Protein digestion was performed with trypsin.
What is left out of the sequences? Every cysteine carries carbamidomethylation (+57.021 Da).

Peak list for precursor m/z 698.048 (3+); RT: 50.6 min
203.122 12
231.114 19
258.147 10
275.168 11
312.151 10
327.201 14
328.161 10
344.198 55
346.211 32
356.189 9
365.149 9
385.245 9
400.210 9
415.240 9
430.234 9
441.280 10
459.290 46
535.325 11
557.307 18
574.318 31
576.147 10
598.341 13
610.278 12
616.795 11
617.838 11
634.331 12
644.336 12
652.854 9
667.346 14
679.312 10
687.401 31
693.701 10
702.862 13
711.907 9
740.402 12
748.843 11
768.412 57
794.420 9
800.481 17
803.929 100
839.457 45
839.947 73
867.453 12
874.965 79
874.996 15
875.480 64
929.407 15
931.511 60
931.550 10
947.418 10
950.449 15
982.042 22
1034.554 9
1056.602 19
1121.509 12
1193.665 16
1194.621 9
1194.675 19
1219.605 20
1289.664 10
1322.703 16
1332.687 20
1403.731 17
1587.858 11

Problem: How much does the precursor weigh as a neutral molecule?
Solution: The m/z less the proton mass (1.00728), all multiplied by 3, is 2091.122 Da.

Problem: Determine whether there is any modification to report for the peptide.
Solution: Negative.

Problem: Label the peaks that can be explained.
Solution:
y(2) +QK	275.168
y(3) +A	346.211
y(4) +L	459.290
y(5) +D	574.318
y(6) +L	687.401
y(7) +L	800.481
y(9) +QQ	1056.602
y(10) +H	1193.665
y(11) +E	1322.703
y(14)++ +GGV	768.412
y(15)++ +A	803.929
y(16)++ +A	839.457
y(17)++ +A	874.965
y(18)++ +L	931.511
b(2) +MV	231.114
b(3) +L	344.198
b(4) +A	415.240
b(6) +AA	557.307
y(2)-NH3	258.147
y(4)-H2O	441.280
y(11)-H2O++	652.854
a(2)	203.122
int LAAA	327.201
y(10) isotope	1194.675

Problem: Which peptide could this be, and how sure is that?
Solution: MVLAAAGGVEHQQLLDLAQK (0.99)

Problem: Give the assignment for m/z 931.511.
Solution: You are looking at y(18)++ at m/z 931.511, which corresponds to the last 18 residues (LAAAGGVEHQQLLDLAQK), charge 2+.

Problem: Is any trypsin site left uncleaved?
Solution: No site was missed.

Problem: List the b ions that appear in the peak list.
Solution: b2, b3, b4 and b6.